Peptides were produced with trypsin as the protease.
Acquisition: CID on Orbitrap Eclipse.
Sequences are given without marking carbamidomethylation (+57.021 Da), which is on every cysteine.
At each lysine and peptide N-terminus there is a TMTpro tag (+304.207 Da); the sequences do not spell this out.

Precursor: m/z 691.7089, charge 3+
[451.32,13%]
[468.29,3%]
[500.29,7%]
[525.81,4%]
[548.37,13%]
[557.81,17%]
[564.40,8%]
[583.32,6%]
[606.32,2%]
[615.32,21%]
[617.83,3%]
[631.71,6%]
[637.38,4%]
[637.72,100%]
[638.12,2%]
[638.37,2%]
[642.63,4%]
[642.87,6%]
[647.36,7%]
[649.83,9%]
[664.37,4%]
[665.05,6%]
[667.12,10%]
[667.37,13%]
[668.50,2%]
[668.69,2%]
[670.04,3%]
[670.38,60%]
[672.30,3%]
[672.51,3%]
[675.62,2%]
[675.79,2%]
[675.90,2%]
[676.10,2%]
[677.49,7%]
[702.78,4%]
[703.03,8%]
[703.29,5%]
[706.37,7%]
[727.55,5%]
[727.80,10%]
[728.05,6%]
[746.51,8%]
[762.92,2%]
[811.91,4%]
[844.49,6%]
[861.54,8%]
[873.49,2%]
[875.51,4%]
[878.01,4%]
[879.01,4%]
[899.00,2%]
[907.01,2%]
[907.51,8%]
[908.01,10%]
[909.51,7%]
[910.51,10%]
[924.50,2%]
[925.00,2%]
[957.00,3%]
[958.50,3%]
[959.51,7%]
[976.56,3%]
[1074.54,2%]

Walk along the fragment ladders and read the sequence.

Precursor neutral mass is 2072.105 Da (m/z 691.7089, charge state 3+).

y-ion series, C-terminus onward, starting at 19.018 (water plus a proton):
y1 451.32: +432.30 = K(+304.21)
y2 564.40: +113.08 = L/I
y3 677.49: +113.09 = L/I
y4 844.49: +167.00 = S(+79.97)
y5 959.51: +115.02 = D
y6 1074.54: +115.03 = D
Last y ion to MH+: 998.57 = a gap, not read here

These steps get as far as {998.57}DDS[Phospho]LLK, leaving the gaps open. L is written for L/I.

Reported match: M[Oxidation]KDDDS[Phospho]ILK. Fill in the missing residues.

- [TMTpro]-M[Oxidation]K[TMTpro]D: calculated 998.572, observed 998.57
Peptide mass: 2072.105 Da (calculated).

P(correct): 0.99
Peak identities: y1 = 451.32, b3^2+ = 500.29, b4^2+ = 557.81, y2 = 564.40, b5-18^2+ = 606.32, b5^2+ = 615.32, b6-98^2+ = 649.83, prec-64^3+ = 670.38, y3 = 677.49, b7-98^2+ = 706.37, y4-98 = 746.51, b8-98^2+ = 762.92, b8^2+ = 811.91, y4 = 844.49, y5-98 = 861.54, y5 = 959.51, y6-98 = 976.56, y6 = 1074.54